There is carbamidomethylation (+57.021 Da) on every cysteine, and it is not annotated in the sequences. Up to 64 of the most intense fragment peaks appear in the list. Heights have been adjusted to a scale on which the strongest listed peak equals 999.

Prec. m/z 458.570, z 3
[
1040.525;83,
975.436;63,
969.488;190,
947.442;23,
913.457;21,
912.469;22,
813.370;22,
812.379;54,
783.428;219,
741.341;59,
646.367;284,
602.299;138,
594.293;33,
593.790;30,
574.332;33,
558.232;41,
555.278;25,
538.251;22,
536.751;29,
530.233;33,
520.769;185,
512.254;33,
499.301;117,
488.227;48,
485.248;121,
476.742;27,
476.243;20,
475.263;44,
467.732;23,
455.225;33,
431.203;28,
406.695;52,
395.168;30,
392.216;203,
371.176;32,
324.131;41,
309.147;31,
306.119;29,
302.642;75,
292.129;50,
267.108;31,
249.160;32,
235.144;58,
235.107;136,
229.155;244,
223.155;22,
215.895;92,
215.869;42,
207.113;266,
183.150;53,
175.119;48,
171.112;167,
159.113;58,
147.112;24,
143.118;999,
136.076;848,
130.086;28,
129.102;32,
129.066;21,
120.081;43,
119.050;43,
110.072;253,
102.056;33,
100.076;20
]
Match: AVYAGEHFRNPL
Match probability: 99%
Modifications: none; Share of listed intensity explained: 78%; Backbone bonds with an ion: 8 of 11; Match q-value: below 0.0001; From protein: Enolase (EmuJ_000514200, A0A068Y6F2); Position in protein: 422-433; Measured neutral mass: 1372.688 Da; Residues whose order the peaks leave open: A1-V2, R9-N10, P11-L12
Fragment matches: {"102.056": "imm E", "110.072": "imm H", "120.081": "imm F", "129.066": "internal AG", "136.076": "imm Y", "143.118": "a2", "171.112": "b2", "207.113": "internal YA-CO", "229.155": "y2", "235.107": "internal YA", "267.108": "internal EH", "292.129": "internal YAG", "306.119": "internal GEH-H2O", "324.131": "internal GEH", "392.216": "y6++", "395.168": "internal AGEH", "476.243": "y8-H2O++", "485.248": "y8++", "499.301": "y4", "512.254": "y9-NH3++", "520.769": "y9++", "555.278": "internal HFRN", "593.790": "y10-NH3++", "594.293": "y10-NH3++ 13C", "602.299": "y10++", "646.367": "y5", "783.428": "y6", "912.469": "y7", "969.488": "y8", "1040.525": "y9"}

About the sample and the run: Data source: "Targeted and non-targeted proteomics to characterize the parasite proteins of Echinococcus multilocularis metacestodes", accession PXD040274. The origin of the sample is Echinococcus multilocularis. Enzymatic digestion was performed using trypsin. Ion dissociation was performed by HCD.